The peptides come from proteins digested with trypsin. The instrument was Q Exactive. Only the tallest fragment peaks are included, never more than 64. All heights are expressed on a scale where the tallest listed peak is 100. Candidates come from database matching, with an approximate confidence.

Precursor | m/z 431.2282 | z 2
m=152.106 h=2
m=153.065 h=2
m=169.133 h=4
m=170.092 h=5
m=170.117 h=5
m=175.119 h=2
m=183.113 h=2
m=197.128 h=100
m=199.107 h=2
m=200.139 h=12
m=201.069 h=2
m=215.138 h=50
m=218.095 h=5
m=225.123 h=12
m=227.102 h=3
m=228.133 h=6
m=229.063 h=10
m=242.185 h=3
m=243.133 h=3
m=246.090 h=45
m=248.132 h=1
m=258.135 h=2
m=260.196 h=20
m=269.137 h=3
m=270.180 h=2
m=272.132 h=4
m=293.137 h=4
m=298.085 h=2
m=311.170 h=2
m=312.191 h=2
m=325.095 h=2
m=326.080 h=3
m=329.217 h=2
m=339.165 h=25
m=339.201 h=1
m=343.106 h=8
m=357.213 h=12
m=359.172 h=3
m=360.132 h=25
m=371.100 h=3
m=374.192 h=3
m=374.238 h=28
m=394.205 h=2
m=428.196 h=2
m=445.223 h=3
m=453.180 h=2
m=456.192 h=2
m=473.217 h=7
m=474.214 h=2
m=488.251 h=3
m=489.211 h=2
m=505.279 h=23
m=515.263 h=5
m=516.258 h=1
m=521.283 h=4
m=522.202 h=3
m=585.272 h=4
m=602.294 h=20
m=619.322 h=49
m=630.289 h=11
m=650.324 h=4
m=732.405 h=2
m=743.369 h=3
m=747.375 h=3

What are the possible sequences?
1. EINMNIK, 99%

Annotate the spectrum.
{"200.139": "IN-CO internal", "215.138": "a2", "218.095": "NM-CO internal", "225.123": "b2-H2O", "228.133": "IN internal", "242.185": "y2-H2O", "243.133": "b2", "246.090": "NM internal", "260.196": "y2", "339.165": "b3-H2O", "357.213": "y3-NH3", "359.172": "INM internal", "360.132": "NMN internal", "374.238": "y3", "473.217": "INMN internal", "488.251": "y4-NH3", "505.279": "y4", "602.294": "y5-NH3", "619.322": "y5", "732.405": "y6"}

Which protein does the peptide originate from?
Small ribosomal subunit protein uS13 (rpsM, Q9HWF7), residues 72 to 78.

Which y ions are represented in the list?
y2, y3, y4, y5 and y6.

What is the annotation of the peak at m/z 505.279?
The peak at m/z 505.279 belongs to y4, i.e. the last 4 residues (MNIK), charge 1+.

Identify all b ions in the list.
b2.